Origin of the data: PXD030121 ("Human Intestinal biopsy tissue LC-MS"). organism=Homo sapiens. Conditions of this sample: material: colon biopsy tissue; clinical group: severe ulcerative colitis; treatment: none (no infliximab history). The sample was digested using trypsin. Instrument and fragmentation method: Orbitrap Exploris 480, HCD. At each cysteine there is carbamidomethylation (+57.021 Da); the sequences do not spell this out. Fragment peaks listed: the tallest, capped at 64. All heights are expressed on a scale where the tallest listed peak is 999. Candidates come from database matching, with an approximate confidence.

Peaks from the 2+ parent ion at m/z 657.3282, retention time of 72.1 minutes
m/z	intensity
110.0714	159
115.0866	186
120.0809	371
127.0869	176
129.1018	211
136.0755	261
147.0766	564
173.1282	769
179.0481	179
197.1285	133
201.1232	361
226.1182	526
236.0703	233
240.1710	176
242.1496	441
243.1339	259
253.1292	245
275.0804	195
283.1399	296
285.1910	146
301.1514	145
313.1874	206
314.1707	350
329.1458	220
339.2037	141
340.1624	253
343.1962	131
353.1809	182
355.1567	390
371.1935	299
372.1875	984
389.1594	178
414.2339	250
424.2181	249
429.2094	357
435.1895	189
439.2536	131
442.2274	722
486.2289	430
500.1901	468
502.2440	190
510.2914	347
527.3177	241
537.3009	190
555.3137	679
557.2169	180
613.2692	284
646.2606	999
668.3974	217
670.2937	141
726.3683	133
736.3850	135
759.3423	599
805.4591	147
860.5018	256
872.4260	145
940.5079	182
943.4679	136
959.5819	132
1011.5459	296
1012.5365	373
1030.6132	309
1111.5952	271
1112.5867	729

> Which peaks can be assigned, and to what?
| m/z | ion |
|---|---|
| 147.08 | y2 |
| 372.19 | y4 |
| 429.21 | y5 |
| 486.23 | y6 |
| 646.26 | y7 |
| 759.34 | y8 |
| 872.43 | y9 |
| 943.47 | y10 |
| 242.15 | b3 |
| 371.19 | b4 |
| 442.23 | b5 |
| 555.31 | b6 |
| 668.40 | b7 |
| 355.16 | y4-NH3 |
| 353.18 | b4-H2O |
| 424.22 | b5-H2O |
| 537.30 | b6-H2O |
| 343.20 | a4 |
| 414.23 | a5 |
| 527.32 | a6 |
| 275.08 | internal-CGG |
| 283.14 | internal-GPQ |
| 314.17 | internal-ALE |
| 340.16 | internal-GGPQ |

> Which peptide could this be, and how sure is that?
#1 GALEALLCGGPQGA 0.99

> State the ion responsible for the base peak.
For m/z 646.2606, the assignment is y7: the last 7 residues (CGGPQGA), charge 1+.